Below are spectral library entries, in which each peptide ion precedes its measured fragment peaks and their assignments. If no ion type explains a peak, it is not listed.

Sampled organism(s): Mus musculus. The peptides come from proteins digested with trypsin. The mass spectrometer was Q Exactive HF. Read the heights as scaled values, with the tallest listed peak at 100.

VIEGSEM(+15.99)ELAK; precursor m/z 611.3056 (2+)
130.086 4 y1-NH3
147.112 8 y1
185.164 100 a2
213.159 32 b2
218.149 7 y2
331.233 5 y3
390.169 4 internal-M(+15.99)EL
460.276 6 y4
543.316 3 y5-CH4SO
607.311 6 y5
736.354 3 y6
759.387 5 y7-CH4SO
816.408 14 y8-CH4SO
823.386 6 y7
880.406 27 y8
945.450 34 y9-CH4SO
991.435 9 y9-H2O
1009.448 45 y9
Est. probability: 0.99